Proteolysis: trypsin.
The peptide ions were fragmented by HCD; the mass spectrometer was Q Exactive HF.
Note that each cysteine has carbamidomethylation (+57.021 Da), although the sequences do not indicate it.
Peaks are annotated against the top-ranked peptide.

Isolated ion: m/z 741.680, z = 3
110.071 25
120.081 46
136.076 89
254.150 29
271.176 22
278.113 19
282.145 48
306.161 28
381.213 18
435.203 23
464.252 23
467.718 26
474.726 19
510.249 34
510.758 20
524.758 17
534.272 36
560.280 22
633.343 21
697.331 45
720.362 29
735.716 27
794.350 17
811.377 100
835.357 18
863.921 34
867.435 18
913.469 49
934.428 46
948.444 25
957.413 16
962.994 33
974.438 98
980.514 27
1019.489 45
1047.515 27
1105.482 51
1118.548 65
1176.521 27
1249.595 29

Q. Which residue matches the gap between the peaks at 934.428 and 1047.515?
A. Observed 113.087, residue mass 113.084, matched to leucine or isoleucine (L/I).

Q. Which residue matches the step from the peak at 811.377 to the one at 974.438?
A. Taking the difference yields 163.061, in agreement with tyrosine (Y), residue mass 163.063.

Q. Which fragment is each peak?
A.
- y2 +MR, 306.16
- y3 +E, 435.20
- y4 +V, 534.27
- y5 +Y, 697.33
- y6 +N, 811.38
- y7 +Y, 974.44
- y8 +M, 1105.48
- y9 +A, 1176.52
- b9, 934.43
- b9^2, 467.72
- b10 +L, 1047.52
- b11 +A, 1118.55
- b12 +M, 1249.60
- y6-NH3, 794.35
- y7-NH3, 957.41
- int YN, 278.11
- imm H, 110.07
- imm Y, 136.08

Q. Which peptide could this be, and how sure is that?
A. VPDDHAIADLAMYNYVEMR
Certainty: high, 99%

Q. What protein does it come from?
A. Kynurenine 3-monooxygenase (LOC118284117, A0A8D3ARZ4), residues 378 to 396 (other genes whose proteins hold it: 1).

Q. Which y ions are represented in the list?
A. y2, y3, y4, y5, y6, y7, y8 and y9.